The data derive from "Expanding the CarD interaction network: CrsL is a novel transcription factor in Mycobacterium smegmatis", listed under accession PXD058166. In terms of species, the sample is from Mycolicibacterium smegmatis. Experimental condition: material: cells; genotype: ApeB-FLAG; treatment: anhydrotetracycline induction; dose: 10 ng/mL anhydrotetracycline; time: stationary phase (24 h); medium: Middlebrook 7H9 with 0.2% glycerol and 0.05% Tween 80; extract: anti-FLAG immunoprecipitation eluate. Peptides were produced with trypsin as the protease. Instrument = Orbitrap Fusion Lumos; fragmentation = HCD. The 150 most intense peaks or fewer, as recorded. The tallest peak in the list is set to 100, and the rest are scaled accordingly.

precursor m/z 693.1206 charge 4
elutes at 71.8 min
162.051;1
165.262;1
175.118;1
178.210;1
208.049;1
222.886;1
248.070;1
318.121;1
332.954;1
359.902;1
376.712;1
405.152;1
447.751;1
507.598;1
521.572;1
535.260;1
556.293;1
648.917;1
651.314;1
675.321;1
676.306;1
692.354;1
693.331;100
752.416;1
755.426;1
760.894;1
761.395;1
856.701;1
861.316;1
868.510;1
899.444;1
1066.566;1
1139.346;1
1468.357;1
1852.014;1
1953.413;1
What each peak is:
y1+ +R	175.12
y4+ +FHP	556.29
y6+ +PV	752.42
y6++	376.71
y10+	1066.57
y14++	760.89
y14+++	507.60
b7+	755.43
b8+ +L	868.51
y14++ isotope	761.40
Peptide: KLGVELDLFSFPDELGSGLPVFHPR - strong
Modified residues: none
Formula: C130H197N31O36
Intensity explained: 6%
Bond coverage: 7 of 24
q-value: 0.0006
Order not fixed by the main ion series: K1-D7, F9-F11, P12-L15, G16-L19, P20-V21, F22-P24